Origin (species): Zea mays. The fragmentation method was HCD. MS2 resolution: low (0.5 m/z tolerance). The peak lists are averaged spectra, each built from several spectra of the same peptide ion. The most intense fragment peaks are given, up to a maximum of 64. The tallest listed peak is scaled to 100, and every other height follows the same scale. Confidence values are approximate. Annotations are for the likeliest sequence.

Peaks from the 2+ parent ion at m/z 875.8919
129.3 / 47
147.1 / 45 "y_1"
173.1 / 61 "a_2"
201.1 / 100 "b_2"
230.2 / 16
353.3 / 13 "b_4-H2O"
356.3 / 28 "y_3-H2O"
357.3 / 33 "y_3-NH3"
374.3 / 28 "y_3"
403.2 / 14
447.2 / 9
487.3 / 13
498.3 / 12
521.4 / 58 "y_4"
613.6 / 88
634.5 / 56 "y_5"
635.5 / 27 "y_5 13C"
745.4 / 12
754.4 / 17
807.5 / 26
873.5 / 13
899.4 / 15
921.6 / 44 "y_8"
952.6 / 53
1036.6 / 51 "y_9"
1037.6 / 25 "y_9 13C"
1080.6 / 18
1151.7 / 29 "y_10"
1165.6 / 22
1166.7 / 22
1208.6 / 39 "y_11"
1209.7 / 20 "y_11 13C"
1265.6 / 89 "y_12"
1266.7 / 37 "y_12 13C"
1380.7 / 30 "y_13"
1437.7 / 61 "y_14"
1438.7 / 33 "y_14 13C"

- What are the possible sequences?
  EALGDGGDDDGDLFQVK
Match probability: 99%